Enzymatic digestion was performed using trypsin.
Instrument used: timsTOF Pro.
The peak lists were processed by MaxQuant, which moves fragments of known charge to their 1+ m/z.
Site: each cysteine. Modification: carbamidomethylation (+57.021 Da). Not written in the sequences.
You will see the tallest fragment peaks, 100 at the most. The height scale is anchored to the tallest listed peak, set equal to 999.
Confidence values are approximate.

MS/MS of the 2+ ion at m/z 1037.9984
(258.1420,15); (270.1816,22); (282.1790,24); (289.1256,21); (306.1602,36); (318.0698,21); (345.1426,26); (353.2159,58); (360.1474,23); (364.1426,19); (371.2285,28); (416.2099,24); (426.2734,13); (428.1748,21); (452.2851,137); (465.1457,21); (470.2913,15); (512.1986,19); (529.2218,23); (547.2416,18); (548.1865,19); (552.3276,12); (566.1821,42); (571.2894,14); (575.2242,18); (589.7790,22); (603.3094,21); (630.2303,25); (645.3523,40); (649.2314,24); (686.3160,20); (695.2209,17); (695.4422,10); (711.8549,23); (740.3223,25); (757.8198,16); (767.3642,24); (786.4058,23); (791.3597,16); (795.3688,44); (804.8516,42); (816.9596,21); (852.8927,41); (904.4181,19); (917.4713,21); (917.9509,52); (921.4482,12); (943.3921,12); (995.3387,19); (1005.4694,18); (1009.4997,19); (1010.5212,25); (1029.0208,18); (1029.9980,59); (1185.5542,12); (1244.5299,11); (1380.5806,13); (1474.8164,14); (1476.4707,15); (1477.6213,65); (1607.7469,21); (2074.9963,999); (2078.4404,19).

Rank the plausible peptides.
  GLVTVKPCYNYCSNIMR [secure]

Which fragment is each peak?
270.1816 b3; 306.1602 y2; 353.2159 b4-18; 371.2285 b4; 452.2851 b5-18; 470.2913 b5; 529.2218 y8^2+; 695.4422 b7; 852.8927 y13^2+; 1009.4997 y16^2+; 1477.6213 y11; 2074.9963 precursor

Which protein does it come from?
Glypican-4 (GPC4, O75487), residues 259 to 275.

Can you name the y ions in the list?
y2, y8, y11, y13 and y16.

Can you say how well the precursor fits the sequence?
The m/z calculates to 1037.9972, so the error is +1.2 ppm.

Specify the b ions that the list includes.
b3, b4, b5 and b7.